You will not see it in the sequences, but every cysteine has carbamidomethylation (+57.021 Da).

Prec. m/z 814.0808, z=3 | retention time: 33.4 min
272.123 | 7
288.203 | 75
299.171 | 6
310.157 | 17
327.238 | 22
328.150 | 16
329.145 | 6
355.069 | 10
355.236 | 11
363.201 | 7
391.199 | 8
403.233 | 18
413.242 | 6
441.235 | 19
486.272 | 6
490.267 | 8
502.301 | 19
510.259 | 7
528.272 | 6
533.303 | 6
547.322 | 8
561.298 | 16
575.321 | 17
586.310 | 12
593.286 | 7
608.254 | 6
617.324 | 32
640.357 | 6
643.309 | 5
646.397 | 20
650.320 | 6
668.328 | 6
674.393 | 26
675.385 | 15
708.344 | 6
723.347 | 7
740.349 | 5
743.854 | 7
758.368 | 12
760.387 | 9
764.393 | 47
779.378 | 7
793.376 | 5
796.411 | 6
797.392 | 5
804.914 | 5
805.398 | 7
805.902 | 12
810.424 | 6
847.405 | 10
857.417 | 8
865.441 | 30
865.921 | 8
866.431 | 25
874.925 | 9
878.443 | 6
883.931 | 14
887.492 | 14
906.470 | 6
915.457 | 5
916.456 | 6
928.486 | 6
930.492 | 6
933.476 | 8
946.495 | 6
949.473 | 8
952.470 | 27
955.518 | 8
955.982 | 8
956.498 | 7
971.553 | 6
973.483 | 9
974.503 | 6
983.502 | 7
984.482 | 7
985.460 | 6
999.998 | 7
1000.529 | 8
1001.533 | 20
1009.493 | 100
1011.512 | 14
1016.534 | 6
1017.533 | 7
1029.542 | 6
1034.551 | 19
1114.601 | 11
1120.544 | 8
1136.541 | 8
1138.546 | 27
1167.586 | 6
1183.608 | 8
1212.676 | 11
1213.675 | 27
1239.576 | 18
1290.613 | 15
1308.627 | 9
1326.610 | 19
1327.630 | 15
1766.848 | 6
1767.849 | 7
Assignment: AIGIGYVPTELSTEGSTFDVDIR [secure]
Mods: none; Formula: C108H170N26O38; Intensity explained: 52%; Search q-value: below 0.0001; Protein match: Aminomethyltransferase (gcvT, Q1D7X4); Protein positions: 323-345
Peak identities: y2 288.203 | y3 403.233 | y4 502.301 | y5 617.324 | y6 764.393 | y7 865.441 | y8 952.470 | y9 1009.493 | y10 1138.546 | y11 1239.576 | y12 1326.610 | y16 1766.848 | y16 2+ 883.931 | y17 2+ 933.476 | b4 355.236 | b6 575.321 | b7 674.393 | b10 1001.533 | b11 1114.601 | y10-H2O 1120.544 | y12-H2O 1308.627 | y16-H2O 2+ 874.925 | b10-H2O 983.502 | a4 327.238 | a6 547.322 | a7 646.397 | internal-PTE 328.150 | internal-GIGY 391.199 | internal-PTEL 441.235 | y16 isotope 1767.849

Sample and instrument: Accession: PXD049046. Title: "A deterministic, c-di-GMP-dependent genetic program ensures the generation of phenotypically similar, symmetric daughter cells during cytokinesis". The specimen is from Myxococcus xanthus. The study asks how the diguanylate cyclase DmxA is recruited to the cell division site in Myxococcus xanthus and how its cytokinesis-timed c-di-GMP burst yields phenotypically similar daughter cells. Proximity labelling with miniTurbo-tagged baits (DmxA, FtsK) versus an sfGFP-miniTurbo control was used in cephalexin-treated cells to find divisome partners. Protease for the digest: trypsin. The instrument was Orbitrap Exploris 480, and the fragmentation method was HCD.